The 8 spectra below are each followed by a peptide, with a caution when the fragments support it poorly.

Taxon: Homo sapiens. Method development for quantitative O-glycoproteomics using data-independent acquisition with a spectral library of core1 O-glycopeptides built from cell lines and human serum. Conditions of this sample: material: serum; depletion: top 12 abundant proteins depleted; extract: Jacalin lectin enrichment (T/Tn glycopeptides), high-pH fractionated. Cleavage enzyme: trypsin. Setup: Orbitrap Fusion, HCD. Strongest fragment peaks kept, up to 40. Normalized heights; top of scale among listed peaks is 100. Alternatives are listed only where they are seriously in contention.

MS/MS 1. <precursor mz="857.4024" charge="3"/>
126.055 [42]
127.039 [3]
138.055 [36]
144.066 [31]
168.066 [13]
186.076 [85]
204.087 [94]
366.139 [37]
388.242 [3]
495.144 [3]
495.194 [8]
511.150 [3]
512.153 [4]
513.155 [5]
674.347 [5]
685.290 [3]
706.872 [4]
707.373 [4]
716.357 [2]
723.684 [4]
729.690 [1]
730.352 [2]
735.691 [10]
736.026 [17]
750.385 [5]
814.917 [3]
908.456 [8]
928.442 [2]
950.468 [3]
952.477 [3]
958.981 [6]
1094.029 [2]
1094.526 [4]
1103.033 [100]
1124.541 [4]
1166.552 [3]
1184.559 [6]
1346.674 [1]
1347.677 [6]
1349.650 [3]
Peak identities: none
Candidate: unassigned
Neutral mass: 2569.185 Da

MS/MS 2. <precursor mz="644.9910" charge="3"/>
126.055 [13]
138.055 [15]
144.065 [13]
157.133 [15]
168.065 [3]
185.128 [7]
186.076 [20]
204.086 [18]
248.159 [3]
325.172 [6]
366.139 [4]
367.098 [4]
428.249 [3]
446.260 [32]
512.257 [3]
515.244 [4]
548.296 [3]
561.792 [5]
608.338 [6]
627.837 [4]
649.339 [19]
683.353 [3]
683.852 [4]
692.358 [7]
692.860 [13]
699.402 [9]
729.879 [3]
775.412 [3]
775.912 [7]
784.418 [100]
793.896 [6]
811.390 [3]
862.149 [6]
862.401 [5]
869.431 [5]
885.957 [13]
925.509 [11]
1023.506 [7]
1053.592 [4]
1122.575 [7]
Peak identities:
248.159	y2 +TK
446.260	y4 +PT
699.402	y7 +PGV
1053.592	y10 +PKE
627.837	y12^2 +NS
692.358	y13^2 +E
185.128	b2 +AL
515.244	b5 +ENS
869.431	b8 +PKE
1023.506	b10 +PG
512.257	b10^2
1122.575	b11 +V
561.792	b11^2
428.249	y4-18
683.353	y13-18^2
157.133	a2
138.055	HexNAc fragment oxonium
144.065	HexNAc fragment oxonium
168.065	HexNAc-2H2O oxonium
186.076	HexNAc-H2O oxonium
204.086	HexNAc oxonium
366.139	HexHexNAc oxonium
784.418	Y0^2
885.957	Y1^2
608.338	internal PKEPGV
683.852	y13-18^2+i
Candidate: ALENSPKEPGVPTTK with O-linked sugar of composition HexNAc1Hex1 (+365.132 Da); the site is not settled [fairly high, 90%]
Neutral mass: 1931.951 Da

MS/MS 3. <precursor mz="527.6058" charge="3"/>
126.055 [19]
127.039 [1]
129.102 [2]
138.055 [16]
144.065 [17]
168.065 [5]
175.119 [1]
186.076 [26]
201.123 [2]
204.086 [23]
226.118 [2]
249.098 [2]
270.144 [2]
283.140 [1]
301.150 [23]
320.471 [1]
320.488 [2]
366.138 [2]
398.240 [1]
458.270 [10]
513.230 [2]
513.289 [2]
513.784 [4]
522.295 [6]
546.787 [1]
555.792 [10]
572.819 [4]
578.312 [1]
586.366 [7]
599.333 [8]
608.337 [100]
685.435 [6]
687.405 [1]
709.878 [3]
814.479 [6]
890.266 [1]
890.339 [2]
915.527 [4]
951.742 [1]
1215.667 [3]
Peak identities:
175.119	y1 +R
458.270	y4 +PSV
586.366	y5 +K
685.435	y6 +V
814.479	y7 +E
915.527	y8 +T
522.295	y9^2 +Q
572.819	y10^2 +T
301.150	b3 +ATQ
513.289	y9-18^2
513.784	y9-17^2
283.140	b3-18
513.230	b5-18
138.055	HexNAc fragment oxonium
144.065	HexNAc fragment oxonium
168.065	HexNAc-2H2O oxonium
186.076	HexNAc-H2O oxonium
204.086	HexNAc oxonium
366.138	HexHexNAc oxonium
608.337	Y0^2
709.878	Y1^2
1215.667	Y0
Candidate: ATQTEVKPSVR with O-linked sugar of composition HexNAc1Hex1 (+365.132 Da) (unlocalised) [fairly high, 90%]
Neutral mass: 1579.796 Da

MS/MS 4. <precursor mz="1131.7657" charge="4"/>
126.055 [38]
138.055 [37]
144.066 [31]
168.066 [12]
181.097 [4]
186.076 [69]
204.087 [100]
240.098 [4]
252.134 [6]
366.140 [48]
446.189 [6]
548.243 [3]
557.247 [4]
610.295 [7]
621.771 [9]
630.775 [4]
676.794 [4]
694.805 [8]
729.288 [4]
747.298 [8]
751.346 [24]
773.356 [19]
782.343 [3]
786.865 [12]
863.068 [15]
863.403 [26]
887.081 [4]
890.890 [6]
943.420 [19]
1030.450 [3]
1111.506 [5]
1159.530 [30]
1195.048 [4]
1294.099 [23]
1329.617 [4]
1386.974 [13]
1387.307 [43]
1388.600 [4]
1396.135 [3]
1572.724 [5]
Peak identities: none
Candidate: none found
Neutral mass: 4523.034 Da

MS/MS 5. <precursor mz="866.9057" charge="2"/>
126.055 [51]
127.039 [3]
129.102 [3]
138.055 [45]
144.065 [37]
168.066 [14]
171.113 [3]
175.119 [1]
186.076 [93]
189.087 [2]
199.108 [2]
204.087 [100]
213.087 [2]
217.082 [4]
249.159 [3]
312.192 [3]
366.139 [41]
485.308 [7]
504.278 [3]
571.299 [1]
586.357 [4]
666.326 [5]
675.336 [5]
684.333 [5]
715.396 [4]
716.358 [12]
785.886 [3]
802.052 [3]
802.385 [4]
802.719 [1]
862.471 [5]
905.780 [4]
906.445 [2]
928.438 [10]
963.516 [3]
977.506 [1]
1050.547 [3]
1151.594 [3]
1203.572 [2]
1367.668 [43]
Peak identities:
485.308	y5
586.357	y6 +T
715.396	y7 +E
862.471	y8 +F
963.516	y9 +T
1050.547	y10 +S
1151.594	y11 +T
217.082	b2 +SE
129.102	y1-18
189.087	a2
138.055	HexNAc fragment oxonium
144.065	HexNAc fragment oxonium
168.066	HexNAc-2H2O oxonium
186.076	HexNAc-H2O oxonium
204.087	HexNAc oxonium
366.139	HexHexNAc oxonium
684.333	Y0^2
1367.668	Y0
171.113	internal LG
199.108	internal TP
312.192	internal TPL
Candidate: SETSTFETPLGAK with O-linked sugar of composition HexNAc1Hex1 (+365.132 Da); the site is not settled [fairly high, 90%]
Neutral mass: 1731.797 Da

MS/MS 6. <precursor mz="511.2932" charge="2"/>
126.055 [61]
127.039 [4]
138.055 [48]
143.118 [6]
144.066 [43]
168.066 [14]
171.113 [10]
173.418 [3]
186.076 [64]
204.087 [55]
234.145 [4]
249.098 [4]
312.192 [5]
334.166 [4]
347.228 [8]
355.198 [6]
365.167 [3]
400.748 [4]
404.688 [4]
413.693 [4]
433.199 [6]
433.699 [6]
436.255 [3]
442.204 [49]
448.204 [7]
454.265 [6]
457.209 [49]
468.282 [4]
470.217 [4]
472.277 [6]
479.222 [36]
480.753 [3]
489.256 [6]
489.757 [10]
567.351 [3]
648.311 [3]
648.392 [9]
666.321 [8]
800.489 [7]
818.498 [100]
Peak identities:
234.145	y2 +SK
347.228	y3 +I
648.392	y6 +TTV
171.113	b2 +VA
472.277	b5 +TTV
355.198	b4-18
454.265	b5-18
567.351	b6-18
143.118	a2
138.055	HexNAc fragment oxonium
144.066	HexNAc fragment oxonium
168.066	HexNAc-2H2O oxonium
186.076	HexNAc-H2O oxonium
204.087	HexNAc oxonium
818.498	Y0
Candidate: VATTVISK, carrying O-linked sugar of composition HexNAc1 (+203.079 Da) at an undetermined site [fairly high, 90%]
Neutral mass: 1020.572 Da

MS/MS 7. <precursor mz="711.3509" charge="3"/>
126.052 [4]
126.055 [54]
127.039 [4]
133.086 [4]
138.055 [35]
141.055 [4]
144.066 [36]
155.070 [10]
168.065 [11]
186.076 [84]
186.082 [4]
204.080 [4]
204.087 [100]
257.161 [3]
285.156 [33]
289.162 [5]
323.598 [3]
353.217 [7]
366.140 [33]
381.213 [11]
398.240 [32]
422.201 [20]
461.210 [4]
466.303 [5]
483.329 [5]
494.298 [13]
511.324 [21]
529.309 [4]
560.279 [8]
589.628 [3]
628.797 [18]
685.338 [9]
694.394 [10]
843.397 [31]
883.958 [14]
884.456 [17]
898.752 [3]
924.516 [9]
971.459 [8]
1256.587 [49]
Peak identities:
289.162	y2 +NR
461.210	y4 +GD
560.279	y5 +V
843.397	y8 +PGE
422.201	y8^2
971.459	y10 +GA
1256.587	y13 +PST
628.797	y13^2
685.338	y14^2 +L
285.156	b3 +NGL
398.240	b4 +L
511.324	b5 +L
924.516	b10
381.213	b4-17
494.298	b5-17
257.161	a3
483.329	a5
138.055	HexNAc fragment oxonium
144.066	HexNAc fragment oxonium
168.065	HexNAc-2H2O oxonium
186.076	HexNAc-H2O oxonium
204.087	HexNAc oxonium
366.140	HexHexNAc oxonium
883.958	Y0^2
884.456	Y0^2+i
Candidate: NGLLLPSTGAPGEVGDNR with O-linked sugar of composition HexNAc1Hex1 (+365.132 Da) (unlocalised) [fairly high, 90%]
Neutral mass: 2131.031 Da

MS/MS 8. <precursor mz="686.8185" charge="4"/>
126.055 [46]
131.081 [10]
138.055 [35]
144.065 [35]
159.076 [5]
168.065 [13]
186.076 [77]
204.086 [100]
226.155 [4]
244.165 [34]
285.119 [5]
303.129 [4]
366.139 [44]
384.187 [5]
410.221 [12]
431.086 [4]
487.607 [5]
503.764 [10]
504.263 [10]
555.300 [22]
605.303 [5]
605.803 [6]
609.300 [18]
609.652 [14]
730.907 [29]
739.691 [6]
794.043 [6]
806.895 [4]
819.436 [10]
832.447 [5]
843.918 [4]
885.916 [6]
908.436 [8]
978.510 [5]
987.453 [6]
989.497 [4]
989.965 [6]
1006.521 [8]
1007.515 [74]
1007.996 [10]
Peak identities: none
Candidate: not identified
Neutral mass: 2743.245 Da